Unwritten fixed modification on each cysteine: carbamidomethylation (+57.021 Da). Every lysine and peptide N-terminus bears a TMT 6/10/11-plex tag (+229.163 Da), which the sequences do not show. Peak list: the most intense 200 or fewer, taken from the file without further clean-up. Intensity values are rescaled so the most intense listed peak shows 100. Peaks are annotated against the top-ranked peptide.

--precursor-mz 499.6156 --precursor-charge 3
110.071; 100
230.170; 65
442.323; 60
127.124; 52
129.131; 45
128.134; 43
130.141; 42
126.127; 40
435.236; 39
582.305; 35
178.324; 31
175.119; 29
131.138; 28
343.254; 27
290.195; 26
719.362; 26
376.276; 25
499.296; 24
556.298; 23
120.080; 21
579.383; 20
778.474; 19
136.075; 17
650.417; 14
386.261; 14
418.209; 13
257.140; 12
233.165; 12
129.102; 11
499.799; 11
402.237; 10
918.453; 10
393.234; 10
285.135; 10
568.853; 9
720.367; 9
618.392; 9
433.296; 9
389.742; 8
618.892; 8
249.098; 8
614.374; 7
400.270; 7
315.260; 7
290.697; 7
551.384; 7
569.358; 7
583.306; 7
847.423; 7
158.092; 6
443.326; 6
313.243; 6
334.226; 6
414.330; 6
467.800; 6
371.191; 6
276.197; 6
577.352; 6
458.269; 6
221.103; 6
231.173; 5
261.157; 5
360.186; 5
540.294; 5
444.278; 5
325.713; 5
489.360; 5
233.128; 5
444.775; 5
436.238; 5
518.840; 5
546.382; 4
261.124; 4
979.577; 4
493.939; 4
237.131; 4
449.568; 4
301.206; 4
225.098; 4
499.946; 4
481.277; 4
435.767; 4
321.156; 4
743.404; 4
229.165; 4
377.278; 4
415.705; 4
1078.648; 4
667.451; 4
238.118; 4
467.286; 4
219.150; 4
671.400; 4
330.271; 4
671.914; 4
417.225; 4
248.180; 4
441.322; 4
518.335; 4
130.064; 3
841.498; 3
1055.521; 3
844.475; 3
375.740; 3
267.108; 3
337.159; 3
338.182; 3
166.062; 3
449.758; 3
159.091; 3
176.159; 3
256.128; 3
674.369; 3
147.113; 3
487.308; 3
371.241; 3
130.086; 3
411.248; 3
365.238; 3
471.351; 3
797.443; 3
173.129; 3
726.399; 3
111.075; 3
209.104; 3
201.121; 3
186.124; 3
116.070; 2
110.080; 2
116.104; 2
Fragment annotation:
110.07	H immonium
230.17	whole tag
442.32	b_2
127.12	reporter ion
129.13	reporter ion
128.13	reporter ion
130.14	reporter ion
126.13	reporter ion
435.24	y_3
582.31	y_4
175.12	y_1
131.14	reporter ion
343.25	b_1
290.20	b_3^2
719.36	y_5
120.08	F immonium
579.38	b_3
778.47	b_5
136.08	Y immonium
650.42	b_4
418.21	y_3-NH3
257.14	internal-HF-CO
918.45	y_7
285.14	internal-HF
720.37	y_5 13C
389.74	b_5^2
315.26	a_1
290.70	b_3^2 13C
551.38	a_3
583.31	y_4 13C
847.42	y_6
158.09	y_1-NH3
443.33	b_2 13C
414.33	a_2
458.27	b_6^2
231.17	whole tag 13C
360.19	y_5^2
325.71	b_4^2
233.13	internal-PY-CO
436.24	y_3 13C
261.12	internal-PY
493.94	parent-NH3^3
321.16	y_2-NH3
415.71	y_6-NH3^2
417.23	y_3-H2O
1055.52	y_8
337.16	internal-HAQ
338.18	y_2
449.76	b_6-NH3^2
111.08	H immonium 13C
209.10	internal-HA
Ranking:
  LVHAQHFPYR: 99%
Mods: only the fixed ones
Molecular formula: C68[13C]4H106N19[15N]O15
Calculated monoisotopic mass: 1495.8251 Da
Precursor mass error: -0.1 ppm
Order taken from the database: none

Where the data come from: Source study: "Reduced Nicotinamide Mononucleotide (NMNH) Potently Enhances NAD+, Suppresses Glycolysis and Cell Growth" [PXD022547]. The biological source of the sample is Homo sapiens. Conditions of this sample: material: cultured cells. The proteins underwent trypsin digestion. Tandem mass spectra were obtained on Orbitrap Fusion Lumos by means of HCD fragmentation.